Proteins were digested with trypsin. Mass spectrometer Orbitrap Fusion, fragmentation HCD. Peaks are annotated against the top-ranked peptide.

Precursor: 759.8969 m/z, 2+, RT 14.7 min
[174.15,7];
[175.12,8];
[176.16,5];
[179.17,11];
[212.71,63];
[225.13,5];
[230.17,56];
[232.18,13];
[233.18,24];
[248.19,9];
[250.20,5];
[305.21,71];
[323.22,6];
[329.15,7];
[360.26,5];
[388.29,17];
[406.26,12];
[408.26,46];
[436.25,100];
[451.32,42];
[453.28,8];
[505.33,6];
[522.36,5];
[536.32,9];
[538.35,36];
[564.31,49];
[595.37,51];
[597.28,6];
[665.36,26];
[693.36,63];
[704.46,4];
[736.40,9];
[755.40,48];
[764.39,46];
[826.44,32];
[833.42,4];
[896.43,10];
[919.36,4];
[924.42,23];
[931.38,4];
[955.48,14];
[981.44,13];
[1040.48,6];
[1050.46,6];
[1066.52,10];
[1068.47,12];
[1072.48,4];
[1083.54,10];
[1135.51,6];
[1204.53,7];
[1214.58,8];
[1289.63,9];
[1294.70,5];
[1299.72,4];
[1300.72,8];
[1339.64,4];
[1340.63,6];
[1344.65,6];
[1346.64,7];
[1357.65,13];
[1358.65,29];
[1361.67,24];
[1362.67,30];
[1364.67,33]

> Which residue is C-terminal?
Lysine, symbol K.

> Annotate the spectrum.
305.21 → cleaved tag
329.15 → int(QEA)
408.26 → a1
436.25 → b1
451.32 → y1
536.32 → a2
538.35 → y2
564.31 → b2
595.37 → y3
665.36 → a3
693.36 → b3
736.40 → a4
755.40 → y4
764.39 → b4
826.44 → y5
896.43 → a5
924.42 → b5
955.48 → y6
981.44 → b6
1040.48 → a7
1050.46 → b7-H2O
1066.52 → y7-NH3
1068.47 → b7
1083.54 → y7

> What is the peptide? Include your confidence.
(tmtpro)-MQEAC(cam)GSK(tmtpro)
Confidence: very strong